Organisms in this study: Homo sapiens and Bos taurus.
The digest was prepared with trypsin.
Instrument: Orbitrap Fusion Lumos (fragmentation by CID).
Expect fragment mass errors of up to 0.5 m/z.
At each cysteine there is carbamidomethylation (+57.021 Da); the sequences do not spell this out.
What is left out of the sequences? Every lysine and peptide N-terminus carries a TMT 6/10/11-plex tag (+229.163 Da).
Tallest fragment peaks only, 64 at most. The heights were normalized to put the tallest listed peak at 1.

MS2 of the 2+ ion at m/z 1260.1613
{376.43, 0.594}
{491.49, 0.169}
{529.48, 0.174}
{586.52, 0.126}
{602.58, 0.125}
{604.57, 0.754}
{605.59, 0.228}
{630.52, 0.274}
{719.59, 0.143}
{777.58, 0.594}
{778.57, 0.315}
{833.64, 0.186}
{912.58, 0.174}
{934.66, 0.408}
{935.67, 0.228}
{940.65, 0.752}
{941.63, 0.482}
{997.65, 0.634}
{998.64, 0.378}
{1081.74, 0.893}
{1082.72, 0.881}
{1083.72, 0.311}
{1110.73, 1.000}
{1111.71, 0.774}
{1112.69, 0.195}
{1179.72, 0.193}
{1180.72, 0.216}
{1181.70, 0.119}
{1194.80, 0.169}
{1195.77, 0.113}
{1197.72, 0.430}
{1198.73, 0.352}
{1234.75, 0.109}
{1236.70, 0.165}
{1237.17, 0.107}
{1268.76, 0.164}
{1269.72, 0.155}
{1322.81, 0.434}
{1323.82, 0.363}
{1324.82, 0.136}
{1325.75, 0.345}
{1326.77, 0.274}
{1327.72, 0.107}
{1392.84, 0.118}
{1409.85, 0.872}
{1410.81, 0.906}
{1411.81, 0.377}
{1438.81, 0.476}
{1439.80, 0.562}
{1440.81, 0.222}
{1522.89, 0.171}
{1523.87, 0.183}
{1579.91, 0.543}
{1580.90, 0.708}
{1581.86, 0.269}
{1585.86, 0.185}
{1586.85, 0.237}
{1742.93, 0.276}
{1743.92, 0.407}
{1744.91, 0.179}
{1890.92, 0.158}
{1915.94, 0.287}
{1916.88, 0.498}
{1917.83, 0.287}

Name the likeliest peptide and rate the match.
ANNTFYGLSAGIFTNDIDK (firm)

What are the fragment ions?
y1 376.43; y2 491.49; b3 529.48; y3-H2O 586.52; a4 602.58; y3 604.57; y3 iso1 605.59; b4 630.52; y4 719.59; b5 777.58; b5 iso1 778.57; y5 833.64; a6 912.58; y6 934.66; y6 iso1 935.67; b6 940.65; b6 iso1 941.63; b7 997.65; b7 iso1 998.64; y7 1081.74; b8 1110.73; b8 iso1 1111.71; b9-H2O 1179.72; b9-NH3 1180.72; b9-NH3 iso1 1181.70; y8 1194.80; y8 iso1 1195.77; b9 1197.72; b9 iso1 1198.73; y9-NH3 1234.75; b10 1268.76; b10 iso1 1269.72; y10 1322.81; y10 iso1 1323.82; b11 1325.75; b11 iso1 1326.77; y11-NH3 1392.84; y11 1409.85; b12 1438.81; y12 1522.89; y12 iso1 1523.87; y13 1579.91; b13 1585.86; y14 1742.93; b16 1915.94

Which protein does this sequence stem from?
Aldehyde dehydrogenase 1A1 (ALDH1A1, P48644, Bos taurus), residues 421 to 439.

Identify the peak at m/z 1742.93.
m/z 1742.93 is identified as y14, representing the last 14 residues (YGLSAGIFTNDIDK), charge 1+.

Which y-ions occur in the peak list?
y1, y2, y3, y4, y5, y6, y7, y8, y10, y11, y12, y13 and y14.

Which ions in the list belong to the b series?
b3, b4, b5, b6, b7, b8, b9, b10, b11, b12, b13 and b16.